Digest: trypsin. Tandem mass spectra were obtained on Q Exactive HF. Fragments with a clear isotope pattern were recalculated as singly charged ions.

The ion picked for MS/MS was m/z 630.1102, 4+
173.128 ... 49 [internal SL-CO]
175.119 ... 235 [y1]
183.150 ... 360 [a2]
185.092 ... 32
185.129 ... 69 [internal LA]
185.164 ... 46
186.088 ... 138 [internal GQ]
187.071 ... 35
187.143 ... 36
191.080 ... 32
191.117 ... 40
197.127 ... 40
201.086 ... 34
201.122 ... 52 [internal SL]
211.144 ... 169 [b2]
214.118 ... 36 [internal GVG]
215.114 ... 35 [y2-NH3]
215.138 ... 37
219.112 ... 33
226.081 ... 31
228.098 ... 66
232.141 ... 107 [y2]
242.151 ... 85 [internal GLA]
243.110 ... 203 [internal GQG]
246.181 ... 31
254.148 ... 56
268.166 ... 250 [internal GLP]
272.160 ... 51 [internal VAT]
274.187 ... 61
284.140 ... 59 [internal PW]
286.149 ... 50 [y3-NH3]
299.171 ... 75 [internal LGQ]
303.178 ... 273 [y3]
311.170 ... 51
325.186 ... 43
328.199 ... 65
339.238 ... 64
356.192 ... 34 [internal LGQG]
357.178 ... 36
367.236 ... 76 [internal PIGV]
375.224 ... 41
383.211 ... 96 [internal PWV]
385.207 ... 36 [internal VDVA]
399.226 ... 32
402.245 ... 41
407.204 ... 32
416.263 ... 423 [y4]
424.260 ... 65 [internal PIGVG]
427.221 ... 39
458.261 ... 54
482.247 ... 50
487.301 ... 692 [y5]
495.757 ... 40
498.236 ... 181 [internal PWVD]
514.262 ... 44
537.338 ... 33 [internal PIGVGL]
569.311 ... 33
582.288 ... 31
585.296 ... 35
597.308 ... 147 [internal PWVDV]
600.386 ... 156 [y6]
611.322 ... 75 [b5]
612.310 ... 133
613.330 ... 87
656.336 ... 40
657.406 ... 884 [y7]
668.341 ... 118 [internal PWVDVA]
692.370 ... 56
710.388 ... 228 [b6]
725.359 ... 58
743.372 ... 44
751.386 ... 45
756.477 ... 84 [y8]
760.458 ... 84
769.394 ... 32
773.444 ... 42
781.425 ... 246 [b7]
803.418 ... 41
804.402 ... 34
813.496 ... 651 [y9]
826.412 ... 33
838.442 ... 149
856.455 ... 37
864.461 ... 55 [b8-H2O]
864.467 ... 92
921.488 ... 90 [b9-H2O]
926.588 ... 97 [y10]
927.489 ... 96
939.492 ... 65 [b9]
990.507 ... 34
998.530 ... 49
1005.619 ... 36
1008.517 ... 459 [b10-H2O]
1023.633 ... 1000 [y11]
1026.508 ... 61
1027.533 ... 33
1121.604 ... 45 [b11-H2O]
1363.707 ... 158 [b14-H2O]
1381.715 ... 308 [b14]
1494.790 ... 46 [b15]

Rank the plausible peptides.
IPWVDVATGSLGQGLPIGVGLALAGR [0.99]